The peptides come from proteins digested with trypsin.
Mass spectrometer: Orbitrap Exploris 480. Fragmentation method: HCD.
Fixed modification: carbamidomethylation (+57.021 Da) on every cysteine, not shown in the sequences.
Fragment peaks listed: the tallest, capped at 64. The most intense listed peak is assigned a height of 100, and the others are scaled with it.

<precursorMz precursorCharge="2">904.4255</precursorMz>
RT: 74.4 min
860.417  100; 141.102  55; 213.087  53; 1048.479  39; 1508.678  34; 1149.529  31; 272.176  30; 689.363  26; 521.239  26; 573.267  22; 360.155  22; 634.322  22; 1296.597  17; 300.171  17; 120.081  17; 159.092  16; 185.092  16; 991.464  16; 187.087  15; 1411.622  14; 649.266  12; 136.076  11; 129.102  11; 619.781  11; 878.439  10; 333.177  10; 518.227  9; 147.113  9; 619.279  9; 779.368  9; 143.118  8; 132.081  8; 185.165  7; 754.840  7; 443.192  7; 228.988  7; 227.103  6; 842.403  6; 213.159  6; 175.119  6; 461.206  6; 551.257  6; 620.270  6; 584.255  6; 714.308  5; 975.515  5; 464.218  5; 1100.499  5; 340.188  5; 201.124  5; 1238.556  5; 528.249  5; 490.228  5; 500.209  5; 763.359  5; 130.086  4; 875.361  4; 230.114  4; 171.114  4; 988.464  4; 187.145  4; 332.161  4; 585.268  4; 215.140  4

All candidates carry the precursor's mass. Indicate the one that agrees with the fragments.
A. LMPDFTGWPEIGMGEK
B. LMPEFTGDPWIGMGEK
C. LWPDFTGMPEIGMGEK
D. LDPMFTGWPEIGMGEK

Answer: C (LWPDFTGMPEIGMGEK). Tally of matched b and y ions: 7 for A, 6 for B, 15 for C and 7 for D.

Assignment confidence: 99%
Matched peaks: 120.081 imm F, 129.102 y1-18, 130.086 y1-17, 143.118 int. IG-28, 147.113 y1, 159.092 imm W, 171.114 int. IG, 185.092 int. PD-28, 213.087 int. PD, 227.103 int. PE, 272.176 a2, 300.171 b2, 333.177 y3, 340.188 int. PEI, 360.155 int. PDF, 461.206 int. PDFT, 464.218 y4, 518.227 int. PDFTG, 521.239 y5, 528.249 int. PEIGM, 585.268 int. PEIGMG, 634.322 y6, 649.266 int. PDFTGM, 754.840 y14^2+, 763.359 y7, 842.403 y8-18, 860.417 y8, 991.464 y9, 1048.479 y10, 1149.529 y11, 1296.597 y12, 1411.622 y13, 1508.678 y14